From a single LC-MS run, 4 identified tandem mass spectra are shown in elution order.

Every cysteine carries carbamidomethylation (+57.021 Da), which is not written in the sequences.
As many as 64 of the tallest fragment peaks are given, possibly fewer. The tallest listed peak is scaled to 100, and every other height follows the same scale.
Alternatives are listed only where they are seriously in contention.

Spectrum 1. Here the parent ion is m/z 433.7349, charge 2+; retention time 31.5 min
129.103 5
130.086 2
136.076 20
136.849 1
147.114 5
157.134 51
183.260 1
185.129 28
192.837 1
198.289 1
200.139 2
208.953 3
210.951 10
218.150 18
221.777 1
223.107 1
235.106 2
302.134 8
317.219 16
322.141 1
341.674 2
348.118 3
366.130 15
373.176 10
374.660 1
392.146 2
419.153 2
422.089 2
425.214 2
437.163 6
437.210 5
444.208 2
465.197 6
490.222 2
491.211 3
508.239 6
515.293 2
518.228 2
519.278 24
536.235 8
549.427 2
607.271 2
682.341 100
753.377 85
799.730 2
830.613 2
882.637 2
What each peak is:
m/z 147.114: y1 +K
m/z 218.150: y2 +A
m/z 317.219: y3 +V
m/z 519.278: y5 +SD
m/z 682.341: y6 +Y
m/z 341.674: y6^2
m/z 753.377: y7 +A
m/z 185.129: b2 +IA
m/z 129.103: y1-H2O
m/z 130.086: y1-NH3
m/z 200.139: y2-H2O
m/z 157.134: a2
m/z 235.106: int AY
m/z 302.134: int SDV
m/z 322.141: int AYS
m/z 348.118: int YSD-H2O
m/z 366.130: int YSD
m/z 465.197: int YSDV
m/z 136.076: immonium Y
Call: IAYSDVAK 99%

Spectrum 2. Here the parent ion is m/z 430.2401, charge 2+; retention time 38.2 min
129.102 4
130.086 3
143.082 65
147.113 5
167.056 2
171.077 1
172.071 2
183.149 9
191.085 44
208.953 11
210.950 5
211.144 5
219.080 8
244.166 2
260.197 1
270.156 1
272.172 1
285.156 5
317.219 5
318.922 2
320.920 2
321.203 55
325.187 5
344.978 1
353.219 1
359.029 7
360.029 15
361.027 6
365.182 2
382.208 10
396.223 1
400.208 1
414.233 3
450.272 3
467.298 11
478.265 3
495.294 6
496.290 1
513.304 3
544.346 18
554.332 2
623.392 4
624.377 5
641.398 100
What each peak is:
m/z 147.113: y1 +K
m/z 260.197: y2 +L
m/z 317.219: y3 +G
m/z 544.346: y5 +LN
m/z 641.398: y6 +P
m/z 321.203: y6^2
m/z 219.080: b2 +SM
m/z 129.102: y1-H2O
m/z 130.086: y1-NH3
m/z 414.233: y4-NH3
m/z 624.377: y6-NH3
m/z 191.085: a2
m/z 172.071: int NG
m/z 183.149: int PL-CO
m/z 211.144: int PL
m/z 285.156: int LNG
m/z 325.187: int PLN
m/z 382.208: int PLNG
m/z 495.294: int PLNGL
Call: SMPLNGLK 99%

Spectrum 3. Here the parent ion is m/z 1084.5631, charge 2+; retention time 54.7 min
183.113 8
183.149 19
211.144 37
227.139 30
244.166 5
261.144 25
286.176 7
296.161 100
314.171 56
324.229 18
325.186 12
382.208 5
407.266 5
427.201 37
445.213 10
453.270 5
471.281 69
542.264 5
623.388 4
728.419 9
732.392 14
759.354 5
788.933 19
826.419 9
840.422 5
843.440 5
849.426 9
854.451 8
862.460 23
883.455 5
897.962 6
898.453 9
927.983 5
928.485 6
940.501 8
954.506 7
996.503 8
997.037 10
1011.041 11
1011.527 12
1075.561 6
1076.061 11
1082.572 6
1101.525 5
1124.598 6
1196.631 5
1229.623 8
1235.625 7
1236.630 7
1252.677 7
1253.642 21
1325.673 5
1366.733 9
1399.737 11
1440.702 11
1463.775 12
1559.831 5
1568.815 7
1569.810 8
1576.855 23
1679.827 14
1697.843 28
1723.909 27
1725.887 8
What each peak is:
m/z 261.144: y2 +IE
m/z 471.281: y4 +PL
m/z 728.419: y6 +KE
m/z 843.440: y7 +D
m/z 1101.525: y9 +EE
m/z 1229.623: y10 +K
m/z 1399.737: y12 +GL
m/z 1723.909: y15 +PLN
m/z 862.460: y15^2
m/z 927.983: y16^2 +M
m/z 227.139: b2 +(+42.01)-AL
m/z 314.171: b3 +S
m/z 445.213: b4 +M
m/z 542.264: b5 +P
m/z 826.419: b8 +LNG
m/z 1196.631: b11 +LKE
m/z 1325.673: b12 +E
m/z 1440.702: b13 +D
m/z 1568.815: b14 +K
m/z 1697.843: b15 +E
m/z 849.426: b15^2
m/z 897.962: b16^2 +P
m/z 954.506: b17^2 +L
m/z 1011.041: b18^2 +I
m/z 453.270: y4-H2O
m/z 296.161: b3-H2O
m/z 427.201: b4-H2O
m/z 1679.827: b15-H2O
m/z 840.422: b15-H2O^2
m/z 286.176: a3
m/z 1075.561: p-H2O^2
m/z 1076.061: p-NH3^2
m/z 183.149: int PL-CO
m/z 211.144: int PL
m/z 324.229: int PLI
m/z 325.186: int PLN
m/z 382.208: int PLNG
m/z 623.388: int PLNGLK
m/z 928.485: y16^2 M+1
m/z 1569.810: b14 M+1
Call: (+42.01)-ALSMPLNGLKEEDKEPLIE 99%

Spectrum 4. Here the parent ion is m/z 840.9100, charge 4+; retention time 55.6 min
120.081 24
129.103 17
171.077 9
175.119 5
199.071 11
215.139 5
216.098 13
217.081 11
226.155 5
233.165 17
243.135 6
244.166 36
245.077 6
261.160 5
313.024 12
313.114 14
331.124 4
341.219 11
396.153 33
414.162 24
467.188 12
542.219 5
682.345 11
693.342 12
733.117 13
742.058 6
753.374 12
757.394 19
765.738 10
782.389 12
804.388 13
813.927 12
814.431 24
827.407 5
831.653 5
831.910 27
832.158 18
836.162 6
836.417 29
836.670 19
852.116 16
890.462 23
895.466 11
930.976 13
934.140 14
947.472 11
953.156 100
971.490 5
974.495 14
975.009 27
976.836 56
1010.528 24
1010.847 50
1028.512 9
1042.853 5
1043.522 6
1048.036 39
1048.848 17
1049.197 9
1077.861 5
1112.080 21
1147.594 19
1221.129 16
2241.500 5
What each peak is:
m/z 175.119: y1 +R
m/z 1028.512: y9
m/z 693.342: y12^2 +NSR
m/z 757.394: y13^2 +K
m/z 813.927: y14^2 +I
m/z 895.466: y15^2 +Y
m/z 930.976: y16^2 +A
m/z 974.495: y17^2 +S
m/z 1048.036: y18^2 +F
m/z 1112.080: y19^2 +K
m/z 1147.594: y20^2 +A
m/z 1221.129: y21^2 +F
m/z 814.431: y21^3
m/z 852.116: y22^3 +I
m/z 890.462: y23^3 +D
m/z 934.140: y24^3 +M
m/z 953.156: y25^3 +G
m/z 976.836: y26^3 +A
m/z 1010.528: y27^3 +T
m/z 217.081: b2 +ES
m/z 331.124: b3 +N
m/z 199.071: b2-H2O
m/z 313.114: b3-H2O
m/z 414.162: b4-H2O
m/z 542.219: b6-H2O
m/z 836.162: p-H2O^4
m/z 836.417: p-NH3^4
m/z 215.139: int LE-CO
m/z 216.098: int NT
m/z 233.165: int IF-CO
m/z 243.135: int LE
m/z 261.160: int IF
m/z 120.081: immonium F
m/z 836.670: p-NH3^4 M+1
Call: ESNTAGMDIFAKFSAYIKNSRPEANEALER isolated at M+1 90%

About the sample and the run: Source species: Homo sapiens. Ion dissociation was performed by HCD.